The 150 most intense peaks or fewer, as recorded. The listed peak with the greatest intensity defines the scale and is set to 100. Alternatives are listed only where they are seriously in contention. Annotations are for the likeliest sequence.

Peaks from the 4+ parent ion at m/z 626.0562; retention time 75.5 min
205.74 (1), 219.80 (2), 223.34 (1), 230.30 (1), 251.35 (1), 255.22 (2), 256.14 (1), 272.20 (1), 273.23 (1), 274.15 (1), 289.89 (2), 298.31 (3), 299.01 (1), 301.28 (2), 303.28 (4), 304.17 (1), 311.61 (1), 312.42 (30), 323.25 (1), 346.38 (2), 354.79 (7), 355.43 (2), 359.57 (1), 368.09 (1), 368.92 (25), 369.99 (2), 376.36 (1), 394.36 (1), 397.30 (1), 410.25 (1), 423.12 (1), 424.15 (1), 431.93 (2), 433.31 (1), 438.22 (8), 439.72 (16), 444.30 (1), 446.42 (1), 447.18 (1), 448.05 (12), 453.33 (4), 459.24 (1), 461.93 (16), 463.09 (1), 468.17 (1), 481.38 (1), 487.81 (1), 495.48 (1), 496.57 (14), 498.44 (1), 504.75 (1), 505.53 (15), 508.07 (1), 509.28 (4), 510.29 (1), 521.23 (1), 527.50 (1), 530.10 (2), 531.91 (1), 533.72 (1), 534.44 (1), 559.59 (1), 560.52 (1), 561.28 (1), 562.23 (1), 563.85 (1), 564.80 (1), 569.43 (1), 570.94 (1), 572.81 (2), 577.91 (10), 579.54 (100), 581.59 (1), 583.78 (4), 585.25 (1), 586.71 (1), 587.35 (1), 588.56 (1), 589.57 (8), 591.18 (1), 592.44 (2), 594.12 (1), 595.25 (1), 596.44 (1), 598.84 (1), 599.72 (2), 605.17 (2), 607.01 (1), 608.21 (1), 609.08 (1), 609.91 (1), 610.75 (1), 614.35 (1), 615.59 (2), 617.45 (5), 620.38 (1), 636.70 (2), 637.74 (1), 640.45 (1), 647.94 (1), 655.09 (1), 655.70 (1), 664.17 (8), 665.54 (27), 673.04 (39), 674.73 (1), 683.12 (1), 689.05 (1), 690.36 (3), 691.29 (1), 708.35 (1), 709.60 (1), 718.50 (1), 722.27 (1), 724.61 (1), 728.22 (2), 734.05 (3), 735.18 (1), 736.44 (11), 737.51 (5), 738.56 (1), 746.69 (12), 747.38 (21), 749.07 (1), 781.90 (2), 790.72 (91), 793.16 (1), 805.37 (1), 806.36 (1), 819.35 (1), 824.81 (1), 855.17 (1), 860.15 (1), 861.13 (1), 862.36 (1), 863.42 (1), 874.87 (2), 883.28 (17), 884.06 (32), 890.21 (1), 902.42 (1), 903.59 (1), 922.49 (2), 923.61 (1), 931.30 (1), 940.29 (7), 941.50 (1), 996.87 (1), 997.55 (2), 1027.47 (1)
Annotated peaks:
- y_2, 303.28
- y_5, 690.36
- y_9++, 579.54
- y_11++, 665.54
- y_12++, 746.69
- y_13++, 790.72
- y_14++, 883.28
- y_14+++, 589.57
- y_15++, 940.29
- b_2, 438.22
- b_3, 509.28
- b_4++, 312.42
- b_5, 736.44
- b_5++, 368.92
- b_6++, 461.93
- b_7++, 505.53
- b_9++, 615.59
- b_10++, 673.04
- b_8-H2O++, 577.91
- b_3 M+1, 510.29
- y_5 M+1, 691.29
- b_5 M+1, 737.51
Top candidate: [TMT6plex]-AHANLWSYGDVRPDEEEQR
Confidence: 0.99
PTMs: a TMT 6/10/11-plex tag on the N-terminus
Elemental formula: C105[13C]4H162N31[15N]O36
Error: +0.9 ppm
Matched intensity: 65%
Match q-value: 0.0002
Protein match: Ribonuclease TUDOR 1 (PAPYR_394, A0ABQ8UVL2)
Residues: 888-906
Taxon: Paratrimastix pyriformis
Measured neutral mass: 2500.196 Da

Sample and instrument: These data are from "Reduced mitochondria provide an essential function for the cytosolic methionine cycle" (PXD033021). The sample was sourced from Paratrimastix pyriformis. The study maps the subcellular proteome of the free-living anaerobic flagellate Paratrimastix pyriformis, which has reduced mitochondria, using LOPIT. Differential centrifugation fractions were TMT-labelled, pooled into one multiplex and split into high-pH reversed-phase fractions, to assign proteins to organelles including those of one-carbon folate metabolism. Recorded for this sample: material: cells; tmt channels: differential centrifugation subcellular fractions (LOPIT). Digestion protease: trypsin. How were the spectra acquired? On Orbitrap Fusion, using CID. Low-resolution MS/MS; allow 0.5 m/z on fragment masses.